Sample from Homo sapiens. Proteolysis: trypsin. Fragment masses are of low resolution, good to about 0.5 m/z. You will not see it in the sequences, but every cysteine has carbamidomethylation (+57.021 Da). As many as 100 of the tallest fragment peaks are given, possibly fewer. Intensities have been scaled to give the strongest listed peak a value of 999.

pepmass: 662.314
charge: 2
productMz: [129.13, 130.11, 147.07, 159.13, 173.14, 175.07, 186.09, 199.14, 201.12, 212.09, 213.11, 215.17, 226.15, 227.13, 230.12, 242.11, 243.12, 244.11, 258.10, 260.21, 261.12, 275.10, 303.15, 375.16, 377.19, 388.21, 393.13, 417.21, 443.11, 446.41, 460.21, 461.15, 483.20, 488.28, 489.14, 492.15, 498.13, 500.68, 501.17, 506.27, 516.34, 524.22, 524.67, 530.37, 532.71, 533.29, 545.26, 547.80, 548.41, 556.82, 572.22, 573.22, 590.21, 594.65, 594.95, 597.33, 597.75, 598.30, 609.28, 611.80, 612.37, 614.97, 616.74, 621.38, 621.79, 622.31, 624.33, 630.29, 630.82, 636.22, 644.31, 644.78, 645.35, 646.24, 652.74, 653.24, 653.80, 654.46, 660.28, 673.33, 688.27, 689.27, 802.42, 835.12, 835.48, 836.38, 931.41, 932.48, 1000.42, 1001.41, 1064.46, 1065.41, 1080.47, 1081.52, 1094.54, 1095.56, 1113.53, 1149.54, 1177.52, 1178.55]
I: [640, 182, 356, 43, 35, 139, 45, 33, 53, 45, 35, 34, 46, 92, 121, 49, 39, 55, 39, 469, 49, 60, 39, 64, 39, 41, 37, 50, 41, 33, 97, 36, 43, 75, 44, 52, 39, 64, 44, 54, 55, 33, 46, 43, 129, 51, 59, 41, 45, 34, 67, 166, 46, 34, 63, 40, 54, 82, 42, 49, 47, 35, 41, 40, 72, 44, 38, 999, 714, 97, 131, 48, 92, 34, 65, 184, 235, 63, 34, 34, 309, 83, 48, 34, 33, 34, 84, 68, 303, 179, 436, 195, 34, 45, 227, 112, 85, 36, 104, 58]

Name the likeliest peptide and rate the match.
SRSEIDM(ox)NDIK
ID confidence: 0.99
Close rivals: none close

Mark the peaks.
129.13 (y1-H2O), 147.07 (y1), 226.15 (b2-H2O), 227.13 (b2-NH3), 244.11 (b2), 260.21 (y2), 303.15 (a3), 375.16 (y3), 443.11 (b4-NH3), 460.21 (b4), 461.15 (b4 isotope), 532.71 (b9++), 545.26 (a5), 573.22 (b5), 636.22 (y5), 653.24 (p-H2O++), 660.28 (a6), 688.27 (b6), 689.27 (b6 isotope), 835.48 (b7), 931.41 (b8-H2O), 1064.46 (b9), 1065.41 (b9 isotope), 1080.47 (y9), 1149.54 (a10), 1177.52 (b10), 1178.55 (b10 isotope)